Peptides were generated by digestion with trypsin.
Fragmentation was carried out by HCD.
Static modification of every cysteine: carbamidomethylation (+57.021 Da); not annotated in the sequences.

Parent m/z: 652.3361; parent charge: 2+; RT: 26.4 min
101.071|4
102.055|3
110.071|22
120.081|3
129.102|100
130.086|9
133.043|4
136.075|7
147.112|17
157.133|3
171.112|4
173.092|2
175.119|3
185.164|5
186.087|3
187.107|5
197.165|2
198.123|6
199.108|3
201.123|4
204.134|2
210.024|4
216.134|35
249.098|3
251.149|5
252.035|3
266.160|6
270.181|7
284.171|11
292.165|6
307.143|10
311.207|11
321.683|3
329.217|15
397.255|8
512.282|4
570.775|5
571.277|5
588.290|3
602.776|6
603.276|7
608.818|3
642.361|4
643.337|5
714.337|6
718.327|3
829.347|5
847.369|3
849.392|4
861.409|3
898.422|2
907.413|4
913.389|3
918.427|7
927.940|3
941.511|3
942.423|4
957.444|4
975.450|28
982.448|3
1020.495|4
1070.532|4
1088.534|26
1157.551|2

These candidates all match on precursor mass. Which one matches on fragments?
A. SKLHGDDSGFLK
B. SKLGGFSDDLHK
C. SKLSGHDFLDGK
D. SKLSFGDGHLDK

Select B (SKLGGFSDDLHK). How many b and y ions match? 7 for A, 15 for B, 8 for C and 8 for D.

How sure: 99%
Matched peaks:
  129.10 y1-18
  216.13 b2
  975.45 y9
  1088.53 y10
  110.07 imm(H)
  147.11 y1
  329.22 b3
  284.17 y2
  311.21 b3-18
  130.09 y1-17
  397.26 y3
  918.43 y8
  714.34 y6
  198.12 b2-18
  266.16 y2-18
  251.15 internal LH
  1070.53 y10-18
  171.11 internal LG
  907.41 b9
  1020.50 b10
  512.28 y4
  957.44 y9-18
  861.41 y7
  199.11 b2-17
  608.82 y11(2+)
  120.08 imm(F)
  1157.55 b11